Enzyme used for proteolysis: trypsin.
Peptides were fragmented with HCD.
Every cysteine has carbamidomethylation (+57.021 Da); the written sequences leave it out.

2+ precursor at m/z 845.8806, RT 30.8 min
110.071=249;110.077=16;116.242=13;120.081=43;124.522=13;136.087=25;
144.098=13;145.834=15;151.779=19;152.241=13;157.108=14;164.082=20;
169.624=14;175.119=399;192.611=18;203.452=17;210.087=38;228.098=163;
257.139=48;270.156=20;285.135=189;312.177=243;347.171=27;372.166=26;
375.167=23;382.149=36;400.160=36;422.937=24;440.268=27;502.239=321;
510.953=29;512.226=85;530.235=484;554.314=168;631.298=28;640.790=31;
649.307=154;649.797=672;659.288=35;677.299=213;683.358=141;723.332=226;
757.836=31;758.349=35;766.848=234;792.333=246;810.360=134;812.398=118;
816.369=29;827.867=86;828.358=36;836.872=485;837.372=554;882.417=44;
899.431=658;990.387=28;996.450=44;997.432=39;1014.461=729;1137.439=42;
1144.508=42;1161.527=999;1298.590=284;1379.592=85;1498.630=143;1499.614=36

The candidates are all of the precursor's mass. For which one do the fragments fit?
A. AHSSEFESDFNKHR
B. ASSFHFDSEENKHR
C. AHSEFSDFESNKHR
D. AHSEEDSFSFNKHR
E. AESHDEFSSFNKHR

Pick B, ASSFHFDSEENKHR. Matching b and y ions: 9 for A, 19 for B, 8 for C, 8 for D and 8 for E.

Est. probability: 99%
Peak identities: y9 1161.53; y8 1014.46; y10^2 649.80; y7 899.43; precursor-NH3^2 837.37; precursor-H2O^2 836.87; b5 530.24; y1 175.12; a5 502.24; y10 1298.59; imm H 110.07; b7 792.33; y2 312.18; y12^2 766.85; y11^2 723.33; b6 677.30; int(FH) 285.14; y4 554.31; b3-H2O 228.10; a6 649.31; b13-H2O 1498.63; y5 683.36; y13^2 810.36; y6 812.40; b5-H2O 512.23; b12 1379.59; int(FH-CO) 257.14; y7-NH3 882.42; y8-H2O 996.45; imm F 120.08; y9-NH3 1144.51; b10 1137.44; y8-NH3 997.43; int(HFD) 400.16; b13-NH3 1499.61; b6-H2O 659.29; y12-H2O^2 757.84; y10-H2O^2 640.79; b9-H2O 990.39; y3 440.27; int(SFH) 372.17; b4-H2O 375.17; y1-H2O 157.11